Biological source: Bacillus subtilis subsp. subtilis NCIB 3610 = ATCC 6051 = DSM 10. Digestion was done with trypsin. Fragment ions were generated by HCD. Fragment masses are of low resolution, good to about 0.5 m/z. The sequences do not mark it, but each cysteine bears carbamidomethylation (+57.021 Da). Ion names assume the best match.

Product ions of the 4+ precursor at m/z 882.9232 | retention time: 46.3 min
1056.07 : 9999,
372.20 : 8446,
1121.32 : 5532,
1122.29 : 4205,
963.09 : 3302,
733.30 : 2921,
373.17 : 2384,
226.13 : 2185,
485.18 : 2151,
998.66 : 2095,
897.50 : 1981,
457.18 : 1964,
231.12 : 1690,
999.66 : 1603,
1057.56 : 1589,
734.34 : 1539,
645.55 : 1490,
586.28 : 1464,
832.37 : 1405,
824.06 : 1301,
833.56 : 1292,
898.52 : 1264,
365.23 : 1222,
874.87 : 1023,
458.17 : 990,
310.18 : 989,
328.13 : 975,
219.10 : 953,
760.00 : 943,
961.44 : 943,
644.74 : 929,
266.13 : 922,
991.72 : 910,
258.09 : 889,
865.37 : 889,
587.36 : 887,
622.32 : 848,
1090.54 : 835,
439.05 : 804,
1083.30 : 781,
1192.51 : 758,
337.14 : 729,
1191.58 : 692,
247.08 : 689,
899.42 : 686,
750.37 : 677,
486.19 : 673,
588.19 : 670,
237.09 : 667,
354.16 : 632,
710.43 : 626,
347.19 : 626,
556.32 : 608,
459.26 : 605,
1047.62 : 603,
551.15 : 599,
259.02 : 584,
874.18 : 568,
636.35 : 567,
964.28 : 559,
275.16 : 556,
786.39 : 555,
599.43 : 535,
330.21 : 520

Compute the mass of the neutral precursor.
3527.664 Da, i.e. (m/z − 1.00728) × 4.

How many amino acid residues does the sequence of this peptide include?
Peptide length = 32 residues.

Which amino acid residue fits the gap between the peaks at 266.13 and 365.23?
The residue mass of valine (V) is 99.07, which matches the gap of 99.10.

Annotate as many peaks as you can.
372.20 is y3, 1121.32 is b21 2+, 963.09 is b18 2+, 733.30 is y6, 373.17 is y3 M+1, 485.18 is y4, 998.66 is b19 2+, 897.50 is b17 2+, 734.34 is y6 M+1, 586.28 is y5, 832.37 is y7, 824.06 is b16 2+, 365.23 is b3, 961.44 is y8, 644.74 is y11 2+, 266.13 is b2, 258.09 is y2-NH3, 622.32 is b5, 1090.54 is y9, 337.14 is a3, 1191.58 is y10, 750.37 is b7, 486.19 is y4 M+1, 354.16 is y3-H2O, 710.43 is y12 2+, 347.19 is b3-H2O, 551.15 is b4, 275.16 is y2

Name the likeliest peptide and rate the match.
KHVWAGAGSVNESGHEFMANMPTEEVFTLPQK
Certainty: 99%

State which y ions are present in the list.
y2, y3, y4, y5, y6, y7, y8, y9, y10, y11 and y12.